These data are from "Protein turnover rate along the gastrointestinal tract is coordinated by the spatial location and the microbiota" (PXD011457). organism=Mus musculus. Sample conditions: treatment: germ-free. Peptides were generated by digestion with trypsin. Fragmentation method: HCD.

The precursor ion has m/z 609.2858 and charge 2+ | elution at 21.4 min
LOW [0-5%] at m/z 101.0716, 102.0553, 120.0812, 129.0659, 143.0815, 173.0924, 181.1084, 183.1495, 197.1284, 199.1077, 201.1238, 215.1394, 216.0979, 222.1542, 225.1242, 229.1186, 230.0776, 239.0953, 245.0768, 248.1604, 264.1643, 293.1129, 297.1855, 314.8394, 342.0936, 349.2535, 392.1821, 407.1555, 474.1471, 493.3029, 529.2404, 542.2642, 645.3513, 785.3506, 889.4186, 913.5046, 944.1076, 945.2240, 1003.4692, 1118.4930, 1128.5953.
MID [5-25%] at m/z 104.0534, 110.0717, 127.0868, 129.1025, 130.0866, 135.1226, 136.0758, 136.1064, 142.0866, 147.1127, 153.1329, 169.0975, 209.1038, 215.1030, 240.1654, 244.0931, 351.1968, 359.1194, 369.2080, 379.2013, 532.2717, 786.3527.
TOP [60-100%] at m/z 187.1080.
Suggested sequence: VDNEDIYESK(+6.02) (almost certain)
PTMs: a heavy SILAC label on K10
Calculated monoisotopic mass: 1216.5555 Da
Bonds covered: 8 of 9
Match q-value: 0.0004
From protein: Tyrosine-protein kinase FRK (Frk, Q922K9)
Position in protein: 388-397
Species: Mus musculus
Order not fixed by the main ion series: E4-D5
Fragment assignments:
102.0553  imm. E
135.1226  y1-H2O
136.0758  imm. Y
136.1064  y1-NH3
153.1329  y1
187.1080  a2
201.1238  int. DI-CO
215.1030  b2
216.0979  int. NE-CO
222.1542  y2-H2O
229.1186  int. DI
230.0776  int. DN
240.1654  y2
244.0931  int. NE
245.0768  int. ED
293.1129  int. YE
351.1968  y3-H2O
359.1194  int. DNE
369.2080  y3
392.1821  int. DIY
474.1471  int. DNED
532.2717  y4
645.3513  y5
889.4186  y7
1003.4692  y8
1118.4930  y9